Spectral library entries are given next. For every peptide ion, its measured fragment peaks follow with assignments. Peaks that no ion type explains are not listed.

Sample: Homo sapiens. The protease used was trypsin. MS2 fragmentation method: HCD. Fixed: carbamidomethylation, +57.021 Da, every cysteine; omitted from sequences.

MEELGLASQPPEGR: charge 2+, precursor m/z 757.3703
102.055 6 imm E
104.053 9 imm M
171.111 6 internal LG
175.118 7 y1
232.139 8 y2
233.095 19 a2
261.090 43 b2
390.132 46 b3
537.276 5 y5-18
538.261 7 y5-17
555.287 100 y5
770.378 39 y7
841.414 60 y8
954.495 19 y9
1011.519 63 y10
1124.593 14 y11
1125.587 15 y11 13C
How sure: firm

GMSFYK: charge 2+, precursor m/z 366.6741
120.082 11 imm F
129.103 37 y1-18
130.088 11 y1-17
136.077 33 imm Y
147.115 43 y1
161.076 60 a2
189.071 8 b2
207.115 29 internal SF-28
235.110 23 internal SF
310.178 70 y2
457.247 8 y3
544.280 100 y4
How sure: good

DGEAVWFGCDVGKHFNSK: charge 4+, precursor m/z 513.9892
102.056 16 imm E
120.081 100 imm F
129.103 17 y1-18
145.061 13 a2
147.113 8 y1
159.092 70 imm W
173.056 20 b2
187.072 8 internal GE
201.088 9 internal EA
258.109 8 internal GEA
284.089 12 b3-18
302.099 26 b3
333.088 10 internal GCD
355.124 8 b4-18
373.136 33 b4
472.206 12 b5
495.256 9 y4
516.268 9 y9^2+
596.287 13 y10^2+
616.283 7 y11-17^2+
624.794 62 y11^2+
632.315 16 y5
698.328 50 y12^2+
791.366 13 y13^2+
817.434 16 y7
1031.517 7 y9
How sure: firm

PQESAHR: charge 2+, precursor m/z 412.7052
110.072 11 imm H
158.093 5 y1-17
175.120 48 y1
198.125 15 a2
226.120 41 b2
258.109 2 internal QE
295.153 4 y2-17
312.179 9 y2
355.171 19 y6-18^2+
355.667 17 y6-17^2+
383.216 9 y3
425.182 4 internal ESAH
453.223 3 y4-17
470.249 53 y4
581.282 18 y5-18
599.293 100 y5
650.293 6 b6
709.339 13 y6-18
710.325 31 y6-17
727.351 64 y6
How sure: firm